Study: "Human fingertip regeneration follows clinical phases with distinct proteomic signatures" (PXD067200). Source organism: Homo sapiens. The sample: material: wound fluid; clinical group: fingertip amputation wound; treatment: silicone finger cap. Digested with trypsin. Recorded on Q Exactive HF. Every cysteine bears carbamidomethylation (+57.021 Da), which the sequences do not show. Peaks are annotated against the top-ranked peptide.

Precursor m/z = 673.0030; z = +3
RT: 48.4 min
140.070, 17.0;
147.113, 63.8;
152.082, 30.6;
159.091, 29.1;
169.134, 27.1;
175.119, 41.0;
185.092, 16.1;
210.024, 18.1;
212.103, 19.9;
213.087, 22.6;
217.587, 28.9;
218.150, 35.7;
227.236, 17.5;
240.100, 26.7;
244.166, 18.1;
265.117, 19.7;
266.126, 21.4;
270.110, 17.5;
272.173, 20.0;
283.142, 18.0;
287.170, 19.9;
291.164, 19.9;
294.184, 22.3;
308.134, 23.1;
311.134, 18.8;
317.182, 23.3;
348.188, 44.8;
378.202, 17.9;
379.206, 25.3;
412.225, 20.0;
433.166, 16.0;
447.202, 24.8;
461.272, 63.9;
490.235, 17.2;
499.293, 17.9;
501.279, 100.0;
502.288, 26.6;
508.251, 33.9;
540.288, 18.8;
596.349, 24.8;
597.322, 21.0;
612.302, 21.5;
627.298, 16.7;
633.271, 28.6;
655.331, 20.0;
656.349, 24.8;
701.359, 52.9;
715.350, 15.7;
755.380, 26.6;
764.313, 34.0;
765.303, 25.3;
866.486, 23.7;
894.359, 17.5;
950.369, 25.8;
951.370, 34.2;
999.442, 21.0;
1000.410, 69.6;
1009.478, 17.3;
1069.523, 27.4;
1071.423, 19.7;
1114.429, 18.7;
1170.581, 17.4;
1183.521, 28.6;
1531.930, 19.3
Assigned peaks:
147.113 → y1
152.082 → a1
159.091 → imm W
218.150 → y2
308.134 → b2
490.235 → b4-H2O
501.279 → y4
508.251 → b4
701.359 → b13^2
715.350 → b6-H2O
755.380 → y14^2
1069.523 → y10
1170.581 → y11
Top candidate: [+42.0106]-HQTVPQNTGGKNPDPWAK - less likely
Observed mass: 2015.987 Da